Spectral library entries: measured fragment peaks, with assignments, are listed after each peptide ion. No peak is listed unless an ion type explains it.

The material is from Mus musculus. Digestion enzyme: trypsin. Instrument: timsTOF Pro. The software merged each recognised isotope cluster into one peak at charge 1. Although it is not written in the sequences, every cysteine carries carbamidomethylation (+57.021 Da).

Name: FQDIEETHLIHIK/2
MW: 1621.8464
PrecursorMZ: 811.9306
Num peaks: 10
358.158 18 DIE internal
391.161 27 b3
397.252 25 y3
510.340 23 y4
682.335 26 b11++
738.883 15 b12++
803.424 13 precursor-NH3++
861.530 10 y7
863.377 15 b7
1119.615 100 y9
Certainty: 99%

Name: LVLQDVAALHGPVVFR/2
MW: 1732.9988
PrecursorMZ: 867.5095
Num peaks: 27
213.160 4 b2
322.190 3 y2
326.241 7 b3
357.176 26 LQD internal
421.253 6 y3
426.305 4 a4
454.300 3 b4
456.245 11 VLQD internal
569.329 20 b5
617.375 22 y5
668.399 6 b6
674.398 89 y6
739.437 5 b7
793.447 3 b8-NH3
794.434 6 y7-NH3
811.458 100 y7
859.001 3 precursor-NH3++
924.540 46 y8
995.578 63 y9
1060.616 6 b10
1066.618 73 y10
1165.687 38 y11
1280.713 32 y12
1408.775 39 y13
1504.845 3 y14-NH3
1521.857 40 y14
1734.008 65 precursor
Certainty: 99%

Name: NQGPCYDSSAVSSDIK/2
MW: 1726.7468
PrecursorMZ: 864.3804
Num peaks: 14
380.161 11 b4-NH3
462.261 16 y4
496.233 8 y10-NH3++
549.283 88 y5
703.254 11 b6-NH3
705.818 12 y13-H2O++
719.397 16 y7
806.438 35 y8
893.462 77 y9
1008.481 32 y10
1162.448 7 b11-NH3
1171.547 16 y11
1428.636 100 y13
1485.663 51 y14
Certainty: 99%